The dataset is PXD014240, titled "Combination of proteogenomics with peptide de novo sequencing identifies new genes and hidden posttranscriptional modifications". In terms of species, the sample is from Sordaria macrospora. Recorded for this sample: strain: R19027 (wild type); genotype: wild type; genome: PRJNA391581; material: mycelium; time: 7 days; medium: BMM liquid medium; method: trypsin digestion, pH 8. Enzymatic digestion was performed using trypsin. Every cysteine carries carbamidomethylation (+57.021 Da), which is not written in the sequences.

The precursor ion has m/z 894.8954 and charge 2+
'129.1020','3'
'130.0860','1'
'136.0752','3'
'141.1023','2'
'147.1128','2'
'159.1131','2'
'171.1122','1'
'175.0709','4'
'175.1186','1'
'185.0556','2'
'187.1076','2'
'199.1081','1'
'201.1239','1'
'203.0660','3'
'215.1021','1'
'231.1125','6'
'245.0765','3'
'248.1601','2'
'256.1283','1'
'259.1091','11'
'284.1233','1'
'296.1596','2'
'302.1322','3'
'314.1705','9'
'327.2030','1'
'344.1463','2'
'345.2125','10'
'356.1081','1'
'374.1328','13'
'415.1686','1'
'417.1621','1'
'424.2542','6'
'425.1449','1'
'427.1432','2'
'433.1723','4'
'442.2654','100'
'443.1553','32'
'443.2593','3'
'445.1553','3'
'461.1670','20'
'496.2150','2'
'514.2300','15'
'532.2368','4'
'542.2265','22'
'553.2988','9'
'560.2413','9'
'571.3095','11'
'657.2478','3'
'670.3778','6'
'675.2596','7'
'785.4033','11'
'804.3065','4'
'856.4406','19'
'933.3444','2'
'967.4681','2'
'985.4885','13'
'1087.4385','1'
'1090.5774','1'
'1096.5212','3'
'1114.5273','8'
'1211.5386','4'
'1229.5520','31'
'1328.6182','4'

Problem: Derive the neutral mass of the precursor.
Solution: It comes to 1787.776 Da, via (m/z − 1.00728) × 2.

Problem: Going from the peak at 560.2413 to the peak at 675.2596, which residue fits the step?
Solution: Observed 115.0183, residue mass 115.0269, matched to aspartate (D).

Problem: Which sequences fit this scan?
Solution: (-17.03)-QFDSVDEEADVEPPTK (confidence 99%)

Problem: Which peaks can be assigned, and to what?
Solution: 442.27 = y(4), 443.16 = b(4)-H2O, 1229.55 = y(11), 542.23 = b(5)-H2O, 461.17 = b(4), 856.44 = y(8), 985.49 = y(9), 374.13 = b(3), 571.31 = y(5), 785.40 = y(7), 259.11 = b(2), 345.21 = y(3), 553.30 = y(5)-H2O, 560.24 = b(5), 1114.53 = y(10), 675.26 = b(6), 231.11 = a(2), 424.25 = y(4)-H2O, 670.38 = y(6), 532.24 = a(5), 1328.62 = y(12), 433.17 = a(4), 1211.54 = y(11)-H2O, 804.31 = b(7), 175.07 = int. DS-CO, 657.25 = b(6)-H2O, 302.13 = int. DSV, 1096.52 = y(10)-H2O, 445.16 = int. DEEA, 245.08 = int. DE, 203.07 = int. DS, 129.10 = y(1)-H2O, 933.34 = b(8), 147.11 = y(1), 185.06 = int. DS-H2O, 967.47 = y(9)-H2O, 159.11 = int. SV-CO, 296.16 = int. PPT, 187.11 = int. SV, 248.16 = y(2), 344.15 = int. VDE, 284.12 = int. DSV-H2O, 327.20 = y(3)-H2O, 417.16 = int. DSVD, 215.10 = int. VD, 199.11 = int. PT, 171.11 = int. PT-CO, 130.09 = y(1)-NH3